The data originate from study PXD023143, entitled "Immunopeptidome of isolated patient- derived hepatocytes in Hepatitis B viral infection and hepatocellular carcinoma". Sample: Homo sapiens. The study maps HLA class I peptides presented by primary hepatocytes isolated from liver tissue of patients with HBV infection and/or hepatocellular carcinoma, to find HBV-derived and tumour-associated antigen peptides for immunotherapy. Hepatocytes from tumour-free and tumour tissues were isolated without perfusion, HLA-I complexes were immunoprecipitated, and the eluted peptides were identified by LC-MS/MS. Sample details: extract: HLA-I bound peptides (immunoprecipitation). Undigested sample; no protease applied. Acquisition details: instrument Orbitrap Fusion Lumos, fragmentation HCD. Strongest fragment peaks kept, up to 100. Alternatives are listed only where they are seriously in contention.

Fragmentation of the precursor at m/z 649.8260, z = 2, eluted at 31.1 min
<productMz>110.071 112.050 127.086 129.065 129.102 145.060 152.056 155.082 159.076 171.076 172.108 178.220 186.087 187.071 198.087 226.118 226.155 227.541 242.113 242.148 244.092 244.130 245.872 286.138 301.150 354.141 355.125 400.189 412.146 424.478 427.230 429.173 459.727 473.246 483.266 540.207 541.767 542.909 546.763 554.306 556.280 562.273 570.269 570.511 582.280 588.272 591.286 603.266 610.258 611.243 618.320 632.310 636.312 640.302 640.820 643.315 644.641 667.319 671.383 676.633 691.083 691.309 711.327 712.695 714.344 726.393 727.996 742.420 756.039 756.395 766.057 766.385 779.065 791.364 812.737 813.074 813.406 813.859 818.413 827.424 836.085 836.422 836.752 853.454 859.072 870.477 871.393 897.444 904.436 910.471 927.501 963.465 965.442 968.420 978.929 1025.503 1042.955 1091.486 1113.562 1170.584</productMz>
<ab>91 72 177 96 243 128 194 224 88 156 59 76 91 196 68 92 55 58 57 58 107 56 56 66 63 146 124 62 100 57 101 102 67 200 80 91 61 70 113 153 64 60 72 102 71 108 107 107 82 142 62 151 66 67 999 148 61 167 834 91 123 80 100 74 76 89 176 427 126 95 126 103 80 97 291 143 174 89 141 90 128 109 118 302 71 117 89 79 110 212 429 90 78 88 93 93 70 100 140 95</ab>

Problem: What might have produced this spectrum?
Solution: QGGEGQAPTRQAV, 99%

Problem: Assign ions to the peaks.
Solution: precursor-18^2 at 640.820; y6 at 671.383; y9 at 927.501; y7 at 742.420; y8-17 at 853.454; y9-17 at 910.471; int. PTRQA at 554.306; b4-18 at 354.141; b7-17 at 611.243; y11 at 1113.562; b4-17 at 355.125; y8 at 870.477; b11-18^2 at 546.763; int. GGE at 244.092; b12^2 at 591.286; b5 at 429.173; y8-17^2 at 427.230; b5-17 at 412.146; y12 at 1170.584; b6-17 at 540.207; b2 at 186.087; b7-18 at 610.258; int. PTRQ at 483.266; b10-17 at 965.442; b12-18^2 at 582.280

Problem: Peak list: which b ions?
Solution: b2, b5 and b12.

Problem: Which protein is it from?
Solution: Acetyl-CoA acetyltransferase, mitochondrial (ACAT1, P24752), residues 96 to 108.